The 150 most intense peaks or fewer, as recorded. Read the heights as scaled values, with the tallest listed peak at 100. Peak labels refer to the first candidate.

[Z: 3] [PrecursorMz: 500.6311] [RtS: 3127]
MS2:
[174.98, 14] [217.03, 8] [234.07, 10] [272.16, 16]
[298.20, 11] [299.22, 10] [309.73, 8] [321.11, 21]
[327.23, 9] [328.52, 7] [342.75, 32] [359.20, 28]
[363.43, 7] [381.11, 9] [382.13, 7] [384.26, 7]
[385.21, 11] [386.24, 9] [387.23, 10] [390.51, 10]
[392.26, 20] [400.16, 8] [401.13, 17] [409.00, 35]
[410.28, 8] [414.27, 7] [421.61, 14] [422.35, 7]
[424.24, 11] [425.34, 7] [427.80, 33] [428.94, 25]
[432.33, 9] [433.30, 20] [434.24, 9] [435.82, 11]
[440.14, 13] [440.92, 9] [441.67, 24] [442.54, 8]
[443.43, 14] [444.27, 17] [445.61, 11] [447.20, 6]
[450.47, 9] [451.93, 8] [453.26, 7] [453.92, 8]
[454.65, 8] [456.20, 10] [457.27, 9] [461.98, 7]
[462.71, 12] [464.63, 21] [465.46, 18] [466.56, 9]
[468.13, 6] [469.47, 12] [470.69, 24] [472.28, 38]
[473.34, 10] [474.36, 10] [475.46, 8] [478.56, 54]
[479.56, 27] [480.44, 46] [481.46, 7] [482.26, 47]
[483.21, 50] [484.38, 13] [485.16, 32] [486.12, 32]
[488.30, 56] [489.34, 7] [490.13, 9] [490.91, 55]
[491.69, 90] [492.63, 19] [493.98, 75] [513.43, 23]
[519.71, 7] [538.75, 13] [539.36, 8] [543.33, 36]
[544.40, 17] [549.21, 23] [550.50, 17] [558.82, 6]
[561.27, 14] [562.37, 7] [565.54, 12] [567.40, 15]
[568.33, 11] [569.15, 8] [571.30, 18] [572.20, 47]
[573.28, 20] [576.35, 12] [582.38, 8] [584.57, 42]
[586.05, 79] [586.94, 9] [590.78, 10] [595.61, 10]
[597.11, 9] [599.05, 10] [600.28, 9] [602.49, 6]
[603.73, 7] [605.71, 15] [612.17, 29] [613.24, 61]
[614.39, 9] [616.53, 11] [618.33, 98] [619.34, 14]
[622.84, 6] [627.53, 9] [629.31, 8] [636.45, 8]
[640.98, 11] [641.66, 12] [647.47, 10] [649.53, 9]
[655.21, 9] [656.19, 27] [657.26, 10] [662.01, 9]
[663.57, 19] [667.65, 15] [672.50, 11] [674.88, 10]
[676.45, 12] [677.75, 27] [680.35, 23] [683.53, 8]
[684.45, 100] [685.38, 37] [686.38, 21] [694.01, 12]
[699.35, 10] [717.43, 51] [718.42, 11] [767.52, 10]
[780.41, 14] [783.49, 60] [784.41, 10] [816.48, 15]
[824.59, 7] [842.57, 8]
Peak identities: 432.33 y3 | 561.27 y4 | 618.33 y5 | 309.73 y5 2+ | 717.43 y6 | 359.20 y6 2+ | 816.48 y7 | 444.27 y8 2+ | 622.84 y11 2+ | 672.50 y12 2+ | 684.45 b6 | 342.75 b6 2+ | 783.49 b7 | 392.26 b7 2+ | 414.27 y3-H2O | 482.26 b4-H2O | 409.00 y7 2+ or b11 3+ | 613.24 b11 2+ or b5 | 619.34 y5 M+1 | 685.38 b6 M+1 | 718.42 y6 M+1 | 784.41 b7 M+1
Top candidate: RVPFLAVVGEREK (0.98)
Mods: none; Calculated monoisotopic mass: 1498.8620 Da; Error: +6.3 ppm; Protein match: Threonine--tRNA ligase (thrS, A0A1E7YRR0); Protein positions: 590-602; Protein's organism: Acidithiobacillus caldus; Neutral mass: 1498.871 Da; Order taken from the database: P3-L5, R11-K13

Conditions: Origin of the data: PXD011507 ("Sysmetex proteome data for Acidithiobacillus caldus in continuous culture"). The sample was prepared from Acidithiobacillus caldus. Recorded for this sample: strain: DSM 8584; genome: GCF_000175575.2; setting: axenic continuous culture, 38 °C; medium: Mackintosh basal salt medium with 5 mM potassium tetrathionate, pH 2.0. Proteins were proteolysed with trypsin. The mass spectrometer used was LTQ Orbitrap Elite, with CID as the fragmentation method. Expect fragment mass errors of up to 0.5 m/z.